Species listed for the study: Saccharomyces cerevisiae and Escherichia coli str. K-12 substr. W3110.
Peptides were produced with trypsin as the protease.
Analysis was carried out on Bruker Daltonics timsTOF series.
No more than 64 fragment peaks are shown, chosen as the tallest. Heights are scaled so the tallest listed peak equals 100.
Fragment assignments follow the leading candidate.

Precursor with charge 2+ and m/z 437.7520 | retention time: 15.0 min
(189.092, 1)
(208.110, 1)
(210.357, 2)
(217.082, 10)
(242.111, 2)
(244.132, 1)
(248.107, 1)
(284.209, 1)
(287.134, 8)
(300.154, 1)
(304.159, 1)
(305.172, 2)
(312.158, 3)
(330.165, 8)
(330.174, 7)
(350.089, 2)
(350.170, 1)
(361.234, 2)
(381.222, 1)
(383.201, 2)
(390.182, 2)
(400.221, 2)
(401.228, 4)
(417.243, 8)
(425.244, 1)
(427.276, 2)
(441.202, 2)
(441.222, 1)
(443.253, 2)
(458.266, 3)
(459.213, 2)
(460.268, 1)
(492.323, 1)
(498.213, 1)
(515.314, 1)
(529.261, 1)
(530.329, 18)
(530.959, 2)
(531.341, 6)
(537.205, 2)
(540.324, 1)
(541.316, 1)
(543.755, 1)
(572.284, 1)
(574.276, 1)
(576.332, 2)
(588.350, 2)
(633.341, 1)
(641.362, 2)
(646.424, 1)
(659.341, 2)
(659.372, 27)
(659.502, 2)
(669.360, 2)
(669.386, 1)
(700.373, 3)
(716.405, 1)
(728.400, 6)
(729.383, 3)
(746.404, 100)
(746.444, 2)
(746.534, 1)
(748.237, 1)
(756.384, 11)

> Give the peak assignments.
y2+ +ER 304.159
y3+ +I 417.243
y4+ +L 530.329
y5+ +E 659.372
y6+ +S 746.404
b4+ 458.266
y2-NH3+ 287.134
y3-NH3+ 400.221
y5-H2O+ 641.362
y6-H2O+ 728.400
y6-NH3+ 729.383
internal SE 217.082
internal SEL-H2O 312.158
internal SEL 330.165
internal SELI 443.253

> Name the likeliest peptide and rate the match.
* KSELIER (99%)

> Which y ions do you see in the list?
y2, y3, y4, y5 and y6.

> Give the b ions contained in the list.
b4.

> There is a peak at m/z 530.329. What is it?
The signal at m/z 530.329 corresponds to y4+, namely the last 4 residues (LIER), charge 1+.

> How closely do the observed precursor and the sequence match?
Theoretical m/z = 437.7533, thus error = -2.9 ppm.